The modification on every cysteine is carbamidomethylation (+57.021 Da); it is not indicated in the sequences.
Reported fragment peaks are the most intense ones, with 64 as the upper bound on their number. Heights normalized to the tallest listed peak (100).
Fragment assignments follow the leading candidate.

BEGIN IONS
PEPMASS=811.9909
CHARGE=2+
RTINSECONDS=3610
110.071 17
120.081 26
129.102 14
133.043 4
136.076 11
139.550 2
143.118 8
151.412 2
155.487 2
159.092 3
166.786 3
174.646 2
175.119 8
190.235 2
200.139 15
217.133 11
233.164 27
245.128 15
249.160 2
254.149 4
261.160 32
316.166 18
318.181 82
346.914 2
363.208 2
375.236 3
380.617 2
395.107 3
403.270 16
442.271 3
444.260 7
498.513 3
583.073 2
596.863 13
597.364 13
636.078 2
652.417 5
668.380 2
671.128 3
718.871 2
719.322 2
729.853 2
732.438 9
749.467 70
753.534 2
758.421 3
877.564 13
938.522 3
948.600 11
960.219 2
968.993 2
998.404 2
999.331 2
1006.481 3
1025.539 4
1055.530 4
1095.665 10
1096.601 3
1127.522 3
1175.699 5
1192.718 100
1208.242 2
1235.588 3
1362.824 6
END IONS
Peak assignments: 120.081 -> imm F, 175.119 -> y1, 200.139 -> int AK, 217.133 -> int PF-CO, 233.164 -> a2, 245.128 -> int PF, 261.160 -> b2, 316.166 -> int PFA, 318.181 -> b3, 375.236 -> y7(2+), 444.260 -> int PFAK, 596.863 -> y11(2+), 597.364 -> y11(2+) M+1, 652.417 -> y6, 732.438 -> y7-NH3, 749.467 -> y7, 877.564 -> y8, 948.600 -> y9, 1095.665 -> y10, 1175.699 -> y11-NH3, 1192.718 -> y11, 1362.824 -> y13
Candidate: FLGIPFAKPPLGPLR 0.99
Elemental formula: C81H127N19O16; Error: -2.2 ppm; Intensity explained: 75%; Bonds covered: 9 of 14; Neutral mass: 1621.967 Da; Order not shown by the fragments: F1-L2, P10-L14

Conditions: The sample is from Homo sapiens. Recorded for this sample: clinical group: histologically normal; time: adult; material: liver; extract: SDS-PAGE gel protein fractionation; method: gel fractionation, LTQ Orbitrap Velos; fraction: 15. Peptide fragmentation: HCD.